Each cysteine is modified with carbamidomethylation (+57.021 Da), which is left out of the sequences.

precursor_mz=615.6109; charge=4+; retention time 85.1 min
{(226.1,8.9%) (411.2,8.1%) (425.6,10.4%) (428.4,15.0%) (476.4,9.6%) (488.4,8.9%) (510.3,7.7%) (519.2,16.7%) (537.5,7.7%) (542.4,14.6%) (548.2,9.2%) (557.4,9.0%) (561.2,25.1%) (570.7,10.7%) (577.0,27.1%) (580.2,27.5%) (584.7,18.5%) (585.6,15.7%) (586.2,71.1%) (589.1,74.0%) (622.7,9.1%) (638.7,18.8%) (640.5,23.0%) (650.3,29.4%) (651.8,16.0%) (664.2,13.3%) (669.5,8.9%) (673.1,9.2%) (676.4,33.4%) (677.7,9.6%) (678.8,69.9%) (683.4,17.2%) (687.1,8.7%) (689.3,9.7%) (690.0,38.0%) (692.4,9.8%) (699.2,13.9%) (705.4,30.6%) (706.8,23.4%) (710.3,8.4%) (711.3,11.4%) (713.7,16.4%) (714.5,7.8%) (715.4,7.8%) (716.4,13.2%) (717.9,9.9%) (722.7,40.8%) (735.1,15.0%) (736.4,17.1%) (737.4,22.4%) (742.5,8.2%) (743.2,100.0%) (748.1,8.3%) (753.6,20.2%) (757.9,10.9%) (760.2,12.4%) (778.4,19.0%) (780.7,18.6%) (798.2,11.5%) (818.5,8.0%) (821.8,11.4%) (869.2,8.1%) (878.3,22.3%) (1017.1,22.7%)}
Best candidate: [+42.0106]-SKANISSKLKKVVESIYNPKLA
Estimated confidence: almost certain, 98%
Mods: acetylation on the N-terminus; Chemical formula: C111H191N29O33; Precursor mass error: -0.6 ppm; Share of listed intensity explained: 13%; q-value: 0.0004; Protein: Protein NIF3 homolog (SPCC126.12, O94404); Residues: 2-23; Neutral mass: 2458.414 Da; Stretches of unproven order: S1-V12, P19-A22
Labelled peaks: y4 at 428.4 | y5 at 542.4 | y6 at 705.4 | y7 at 818.5 | b12^2+ at 664.2 | b13^2+ at 713.7 | b14^2+ at 778.4 | b15^2+ at 821.8 | b16^2+ at 878.3 | y4-17 at 411.2 | b16-18^2+ at 869.2

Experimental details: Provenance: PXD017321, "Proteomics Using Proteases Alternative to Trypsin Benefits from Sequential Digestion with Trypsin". The analysed material came from Schizosaccharomyces pombe OY26. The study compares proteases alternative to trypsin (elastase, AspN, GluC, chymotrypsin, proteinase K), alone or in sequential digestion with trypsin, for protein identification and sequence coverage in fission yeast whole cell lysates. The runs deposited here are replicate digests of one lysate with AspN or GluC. Sample details: strain: oy26; material: whole cell lysate; extract: in-gel digest with AspN. Peptides were generated by digestion with Asp-N. Setup: LTQ Orbitrap Elite, CID. Fragment tolerance: 0.5 m/z.